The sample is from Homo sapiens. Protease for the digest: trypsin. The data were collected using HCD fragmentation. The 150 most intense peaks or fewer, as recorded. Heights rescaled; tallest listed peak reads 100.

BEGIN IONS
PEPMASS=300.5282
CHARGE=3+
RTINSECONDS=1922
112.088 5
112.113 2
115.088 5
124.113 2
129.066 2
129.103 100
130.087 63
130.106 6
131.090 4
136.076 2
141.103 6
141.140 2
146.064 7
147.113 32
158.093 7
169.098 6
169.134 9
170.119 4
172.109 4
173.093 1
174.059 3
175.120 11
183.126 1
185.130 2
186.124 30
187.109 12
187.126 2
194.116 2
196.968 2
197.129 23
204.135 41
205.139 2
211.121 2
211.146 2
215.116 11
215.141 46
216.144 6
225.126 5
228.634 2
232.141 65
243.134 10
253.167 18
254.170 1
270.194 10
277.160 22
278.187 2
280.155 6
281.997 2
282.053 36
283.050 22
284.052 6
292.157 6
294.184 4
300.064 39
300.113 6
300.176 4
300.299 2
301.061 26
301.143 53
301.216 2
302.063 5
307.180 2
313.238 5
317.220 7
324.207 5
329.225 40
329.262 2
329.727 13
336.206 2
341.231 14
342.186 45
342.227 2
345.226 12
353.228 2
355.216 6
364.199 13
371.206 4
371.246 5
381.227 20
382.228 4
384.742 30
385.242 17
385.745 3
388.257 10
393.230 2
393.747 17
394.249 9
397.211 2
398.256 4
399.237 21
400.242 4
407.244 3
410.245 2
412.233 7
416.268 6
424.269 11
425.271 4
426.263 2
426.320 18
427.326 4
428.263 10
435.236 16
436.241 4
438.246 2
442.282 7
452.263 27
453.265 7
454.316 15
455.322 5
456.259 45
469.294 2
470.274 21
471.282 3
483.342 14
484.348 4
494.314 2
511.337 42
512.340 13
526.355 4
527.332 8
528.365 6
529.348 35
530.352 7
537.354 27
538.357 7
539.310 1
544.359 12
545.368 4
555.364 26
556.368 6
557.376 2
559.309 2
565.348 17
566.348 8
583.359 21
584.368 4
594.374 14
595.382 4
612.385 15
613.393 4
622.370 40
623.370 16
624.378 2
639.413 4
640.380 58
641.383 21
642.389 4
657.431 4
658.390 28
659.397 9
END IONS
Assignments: 129.103 [y1-18], 130.087 [y1-17], 215.141 [a2], 204.135 [y2], 329.225 [y6(2+)], 147.113 [y1], 186.124 [y2-18], 384.742 [y7-18(2+)], 555.364 [a5], 399.237 [internal-ELR], 470.274 [internal-ELRA], 583.359 [b5], 381.227 [internal-ELR-18], 565.348 [b5-18], 385.242 [y7-18(2+) M+1], 393.747 [y7(2+)], 454.316 [internal-LRAL], 341.231 [internal-LRA], 329.727 [y6(2+) M+1], 544.359 [y5], 187.109 [y2-17], 388.257 [y4], 243.134 [b2], 394.249 [y7(2+) M+1], 566.348 [b5-18 M+1], 527.332 [y5-17], 317.220 [y3], 556.368 [a5 M+1], 130.106 [y1-18 M+1], 216.144 [a2 M+1], 455.322 [internal-LRAL M+1], 112.088 [Imm-R-17], 225.126 [b2-18], 382.228 [internal-ELR-18 M+1], 400.242 [internal-ELR M+1], 131.090 [y1-17 M+1], 471.282 [internal-ELRA M+1], 385.745 [y7-18(2+) M+2], 557.376 [a5 M+2], 205.139 [y2 M+1], 187.126 [y2-18 M+1], 494.314 [b4-18]
Best candidate: IELRALGK [secure, 99%]
Molecular formula: C40H74N12O11; Theoretical neutral mass: 898.5600 Da; Error: +3.1 ppm; Explained intensity: 39%; Protein match: Histone-lysine N-methyltransferase SMYD1 (SMYD1, Q8NB12); Position in protein: 234-241; Taxon: Homo sapiens